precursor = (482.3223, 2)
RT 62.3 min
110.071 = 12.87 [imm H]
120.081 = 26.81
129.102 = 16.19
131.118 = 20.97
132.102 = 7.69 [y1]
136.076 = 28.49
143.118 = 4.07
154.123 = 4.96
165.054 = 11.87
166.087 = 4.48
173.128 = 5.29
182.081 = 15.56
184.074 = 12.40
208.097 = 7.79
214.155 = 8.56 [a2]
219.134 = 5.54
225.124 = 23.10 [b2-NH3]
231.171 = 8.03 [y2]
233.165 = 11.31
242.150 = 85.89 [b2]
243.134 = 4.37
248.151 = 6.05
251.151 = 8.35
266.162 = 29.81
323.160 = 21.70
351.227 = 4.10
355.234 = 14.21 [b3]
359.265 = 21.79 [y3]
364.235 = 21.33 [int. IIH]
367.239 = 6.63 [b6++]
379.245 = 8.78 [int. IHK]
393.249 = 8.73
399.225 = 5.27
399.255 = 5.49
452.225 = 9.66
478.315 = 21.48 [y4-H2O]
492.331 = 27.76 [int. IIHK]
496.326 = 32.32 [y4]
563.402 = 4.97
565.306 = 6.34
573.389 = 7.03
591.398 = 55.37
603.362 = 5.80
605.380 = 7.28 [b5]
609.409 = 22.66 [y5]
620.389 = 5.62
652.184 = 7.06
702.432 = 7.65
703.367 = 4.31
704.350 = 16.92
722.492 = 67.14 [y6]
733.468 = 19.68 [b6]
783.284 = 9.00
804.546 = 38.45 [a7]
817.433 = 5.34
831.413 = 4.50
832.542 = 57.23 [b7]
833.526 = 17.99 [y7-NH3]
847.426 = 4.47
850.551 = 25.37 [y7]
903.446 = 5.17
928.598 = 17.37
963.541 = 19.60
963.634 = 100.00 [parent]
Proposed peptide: LQIIHKVL
Confidence: 99%
Molecular formula: C46H82N12O10 | Calculated monoisotopic mass: 962.6277 Da | Precursor error: +2.4 ppm | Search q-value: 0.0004 | Organism: Homo sapiens | Measured neutral mass: 962.630 Da | Stretches of unproven order: none

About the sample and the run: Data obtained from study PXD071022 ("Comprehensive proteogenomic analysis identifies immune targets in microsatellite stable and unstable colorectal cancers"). Species of origin: Homo sapiens. Sample conditions: material: primary tumor tissue (colon); clinical group: colorectal adenocarcinoma; extract: HLA class I peptides (W6/32 immunoprecipitation). Digestion protocol: none (no protease). These spectra were measured on Orbitrap Ascend.